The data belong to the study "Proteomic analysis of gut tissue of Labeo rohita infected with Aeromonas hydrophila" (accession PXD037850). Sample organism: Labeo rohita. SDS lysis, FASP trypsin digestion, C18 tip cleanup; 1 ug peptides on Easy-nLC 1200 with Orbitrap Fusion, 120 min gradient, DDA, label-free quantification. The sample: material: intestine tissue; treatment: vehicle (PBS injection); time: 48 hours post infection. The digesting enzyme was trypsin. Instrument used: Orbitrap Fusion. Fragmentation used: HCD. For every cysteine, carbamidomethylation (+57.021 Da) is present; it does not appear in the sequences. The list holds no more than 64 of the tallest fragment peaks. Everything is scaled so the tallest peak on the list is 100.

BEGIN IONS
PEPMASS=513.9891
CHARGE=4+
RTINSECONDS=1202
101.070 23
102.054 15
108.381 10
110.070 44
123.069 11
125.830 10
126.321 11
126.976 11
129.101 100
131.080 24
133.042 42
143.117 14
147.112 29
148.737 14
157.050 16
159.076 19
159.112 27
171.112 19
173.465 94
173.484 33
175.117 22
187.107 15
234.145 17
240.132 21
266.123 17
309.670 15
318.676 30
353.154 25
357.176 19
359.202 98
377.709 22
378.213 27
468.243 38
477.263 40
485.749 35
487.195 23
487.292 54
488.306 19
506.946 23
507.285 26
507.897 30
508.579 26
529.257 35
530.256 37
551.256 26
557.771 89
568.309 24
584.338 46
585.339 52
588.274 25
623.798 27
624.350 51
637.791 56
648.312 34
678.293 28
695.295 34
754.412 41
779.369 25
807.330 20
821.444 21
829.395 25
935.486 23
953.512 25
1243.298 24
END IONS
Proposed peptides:
- TPHQSLDCGSSCVHKPSR (prob. 0.99)
Molecular formula: C82H133N29O29S2
Calculated monoisotopic mass: 2051.9265 Da
Bond coverage: 10 of 17
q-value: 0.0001
Neutral mass: 2051.927 Da
Order taken from the database: T1-S5, S11-V13, P16-S17
Fragment annotation: 101.07 (immonium Q); 110.07 (immonium H); 133.04 (immonium C(cam)); 171.11 (a(2)); 175.12 (y(1)); 353.15 (int HQS); 359.20 (y(3)); 485.75 (y(8)^2); 487.29 (y(4)); 529.26 (y(9)^2); 551.26 (b(5)); 557.77 (y(10)^2); 624.35 (y(5)); 637.79 (y(11)^2); 695.30 (y(12)^2); 779.37 (b(7))